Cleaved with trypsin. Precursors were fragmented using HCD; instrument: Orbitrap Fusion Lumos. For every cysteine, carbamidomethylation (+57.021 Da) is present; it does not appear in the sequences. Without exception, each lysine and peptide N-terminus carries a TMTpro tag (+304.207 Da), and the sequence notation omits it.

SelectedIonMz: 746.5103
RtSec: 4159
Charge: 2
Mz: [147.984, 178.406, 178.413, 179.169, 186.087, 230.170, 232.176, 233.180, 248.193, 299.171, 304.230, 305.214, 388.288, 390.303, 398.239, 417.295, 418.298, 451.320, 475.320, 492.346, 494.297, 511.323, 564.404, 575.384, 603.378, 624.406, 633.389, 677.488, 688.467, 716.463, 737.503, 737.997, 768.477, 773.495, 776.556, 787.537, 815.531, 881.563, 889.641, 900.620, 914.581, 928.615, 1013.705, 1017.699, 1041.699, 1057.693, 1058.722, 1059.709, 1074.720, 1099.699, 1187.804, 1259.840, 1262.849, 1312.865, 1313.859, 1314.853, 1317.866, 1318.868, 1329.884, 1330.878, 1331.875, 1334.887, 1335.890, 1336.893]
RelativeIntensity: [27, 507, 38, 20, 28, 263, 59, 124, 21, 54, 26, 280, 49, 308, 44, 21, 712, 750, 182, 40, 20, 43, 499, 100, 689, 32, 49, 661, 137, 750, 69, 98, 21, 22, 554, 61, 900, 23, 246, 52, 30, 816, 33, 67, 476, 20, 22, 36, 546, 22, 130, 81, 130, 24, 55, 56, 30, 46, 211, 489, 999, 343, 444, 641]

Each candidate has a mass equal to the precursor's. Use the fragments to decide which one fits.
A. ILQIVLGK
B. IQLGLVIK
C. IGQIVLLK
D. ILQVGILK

(C)
b and y ions that find a matching peak: 5 for A, 9 for B, 14 for C and 9 for D.

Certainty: near certain
Peak assignments: 186.087: internal GQ; 299.171: internal GQI; 305.214: whole tag; 390.303: a(1)+; 398.239: internal GQIV; 418.298: b(1)+; 451.320: y(1)+; 475.320: b(2)+; 564.404: y(2)+; 575.384: a(3)+; 603.378: b(3)+; 677.488: y(3)+; 688.467: a(4)+; 716.463: b(4)+; 737.503: p-H2O++; 737.997: p-NH3++; 776.556: y(4)+; 787.537: a(5)+; 815.531: b(5)+; 889.641: y(5)+; 900.620: a(6)+; 928.615: b(6)+; 1013.705: a(7)+; 1017.699: y(6)+; 1041.699: b(7)+; 1057.693: y(7)-NH3+; 1074.720: y(7)+